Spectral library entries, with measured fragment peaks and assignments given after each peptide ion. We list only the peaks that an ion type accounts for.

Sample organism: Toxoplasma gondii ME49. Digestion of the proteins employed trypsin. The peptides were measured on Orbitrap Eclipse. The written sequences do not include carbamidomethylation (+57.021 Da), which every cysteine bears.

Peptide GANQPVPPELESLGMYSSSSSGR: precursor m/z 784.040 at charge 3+
129.065 91 b2
136.075 370 Y immonium
175.118 143 y1
243.109 290 b3
324.156 104 int. PPE
493.241 158 y5
550.264 180 b6-NH3
566.283 259 int. PPELE
567.288 421 b6
580.272 271 y6
653.312 177 int. PPELES
667.304 714 y7
830.367 646 y8
883.422 112 y17-H2O++
892.415 999 y17++
961.406 169 y9
1018.433 947 y10
1131.511 138 y11
1218.552 144 y12
Estimated probability: 99%

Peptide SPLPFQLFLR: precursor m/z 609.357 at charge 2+
86.096 116 L/I immonium
101.071 10 Q immonium
120.080 83 F immonium
157.097 109 a2
175.118 44 y1
183.149 32 int. PL-CO
185.092 179 b2
211.144 21 int. PL
217.133 43 int. PF-CO
245.129 28 int. PF
280.165 41 b3-H2O
288.204 16 y2
298.176 62 b3
373.188 31 int. PFQ
395.232 11 b4
435.270 22 y3
452.257 17 y7-NH3++
460.772 182 y7++
486.270 19 int. LPFQ
517.314 38 y8++
548.355 46 y4
659.387 12 y5-NH3
676.414 100 y5
823.483 132 y6
903.511 22 y7-NH3
920.535 999 y7
1033.618 148 y8
Estimated probability: 99%